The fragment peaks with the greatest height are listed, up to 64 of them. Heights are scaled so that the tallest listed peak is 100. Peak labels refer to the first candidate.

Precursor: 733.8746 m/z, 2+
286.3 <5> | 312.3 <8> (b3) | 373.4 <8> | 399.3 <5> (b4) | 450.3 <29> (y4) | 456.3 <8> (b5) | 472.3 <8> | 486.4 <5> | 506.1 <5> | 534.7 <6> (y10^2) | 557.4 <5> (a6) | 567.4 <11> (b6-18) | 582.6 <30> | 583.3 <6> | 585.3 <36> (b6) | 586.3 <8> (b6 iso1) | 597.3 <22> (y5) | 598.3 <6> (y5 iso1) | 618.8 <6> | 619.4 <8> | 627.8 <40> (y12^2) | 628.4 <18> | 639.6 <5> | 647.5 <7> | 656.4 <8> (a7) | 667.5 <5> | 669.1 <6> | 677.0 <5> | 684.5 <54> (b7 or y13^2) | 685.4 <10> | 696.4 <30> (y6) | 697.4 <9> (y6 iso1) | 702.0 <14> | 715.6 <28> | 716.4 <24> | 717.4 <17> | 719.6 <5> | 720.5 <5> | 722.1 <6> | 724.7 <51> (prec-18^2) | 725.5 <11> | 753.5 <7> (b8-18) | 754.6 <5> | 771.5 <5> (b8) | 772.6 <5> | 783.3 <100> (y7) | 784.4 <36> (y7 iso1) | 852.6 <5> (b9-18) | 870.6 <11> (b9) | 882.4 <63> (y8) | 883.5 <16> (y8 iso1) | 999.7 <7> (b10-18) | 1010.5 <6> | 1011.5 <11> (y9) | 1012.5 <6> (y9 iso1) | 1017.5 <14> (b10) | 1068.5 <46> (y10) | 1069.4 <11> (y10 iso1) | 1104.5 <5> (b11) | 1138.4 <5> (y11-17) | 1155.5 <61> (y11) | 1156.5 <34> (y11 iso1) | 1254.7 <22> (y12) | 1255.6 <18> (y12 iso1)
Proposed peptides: {"VLVSGEVSVM[Oxidation]SSEK": "99%"}
PTMs: oxidation on M10
Molecular formula: C61H107N15O24S
Mass error: +0.8 ppm
Cleavages seen: 10 of 13

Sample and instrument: Species listed for the study: Bathymodiolus thermophilus and Bathymodiolus azoricus. Sample details: material: gill tissue. Digestion of the proteins employed trypsin. Expect fragment mass errors of up to 0.5 m/z.